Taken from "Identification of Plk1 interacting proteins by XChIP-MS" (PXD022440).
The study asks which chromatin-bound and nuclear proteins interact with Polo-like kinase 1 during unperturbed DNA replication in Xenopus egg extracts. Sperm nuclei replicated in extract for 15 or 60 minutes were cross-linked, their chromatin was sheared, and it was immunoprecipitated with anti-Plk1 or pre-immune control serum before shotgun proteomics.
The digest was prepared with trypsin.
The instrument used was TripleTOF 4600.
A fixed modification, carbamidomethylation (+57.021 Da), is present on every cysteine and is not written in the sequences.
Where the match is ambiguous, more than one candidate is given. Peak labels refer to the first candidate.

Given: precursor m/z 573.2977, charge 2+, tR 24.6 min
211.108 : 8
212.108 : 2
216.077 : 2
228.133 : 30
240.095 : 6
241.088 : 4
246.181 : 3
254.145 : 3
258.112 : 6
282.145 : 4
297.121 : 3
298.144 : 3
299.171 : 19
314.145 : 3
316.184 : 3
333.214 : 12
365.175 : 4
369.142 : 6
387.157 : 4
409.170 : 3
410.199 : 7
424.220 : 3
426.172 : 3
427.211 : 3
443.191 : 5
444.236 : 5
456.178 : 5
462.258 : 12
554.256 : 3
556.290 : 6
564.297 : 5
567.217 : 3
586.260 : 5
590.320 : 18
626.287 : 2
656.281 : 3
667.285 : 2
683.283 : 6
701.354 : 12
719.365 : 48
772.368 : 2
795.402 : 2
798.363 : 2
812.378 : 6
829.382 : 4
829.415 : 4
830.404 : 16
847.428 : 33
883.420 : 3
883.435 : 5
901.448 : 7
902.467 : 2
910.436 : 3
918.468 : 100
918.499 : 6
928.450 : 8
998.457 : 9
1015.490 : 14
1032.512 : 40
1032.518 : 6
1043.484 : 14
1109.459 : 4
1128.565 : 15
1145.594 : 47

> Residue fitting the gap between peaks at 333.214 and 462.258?
The residue mass of glutamate (E) is 129.043, which matches the gap of 129.044.

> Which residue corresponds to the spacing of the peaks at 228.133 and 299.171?
The residue matching the gap of 71.038 is alanine (A), residue mass 71.037.

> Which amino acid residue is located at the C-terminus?
K, that is, lysine.

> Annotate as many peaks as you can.
  246.18 y(2) +VK
  333.21 y(3) +S
  462.26 y(4) +E
  590.32 y(5) +Q
  719.37 y(6) +E
  847.43 y(7) +Q
  424.22 y(7)^2
  918.47 y(8) +A
  1032.51 y(9) +N
  228.13 b(2) +IN
  299.17 b(3) +A
  316.18 y(3)-NH3
  701.35 y(6)-H2O
  829.42 y(7)-H2O
  830.40 y(7)-NH3
  901.45 y(8)-NH3
  1015.49 y(9)-NH3
  211.11 b(2)-NH3
  282.15 b(3)-NH3
  410.20 b(4)-NH3
  564.30 parent-H2O^2
  1145.59 parent
  258.11 internal QE
  369.14 internal EQE-H2O
  387.16 internal EQE
  443.19 internal NAQE

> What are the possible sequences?
INAQEQESVK
Confidence in the match: confident, 99%
Next best: n/a

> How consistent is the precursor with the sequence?
Against the calculated m/z of 573.2935, the error is +7.4 ppm.

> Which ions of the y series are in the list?
y2, y3, y4, y5, y6, y7, y8 and y9.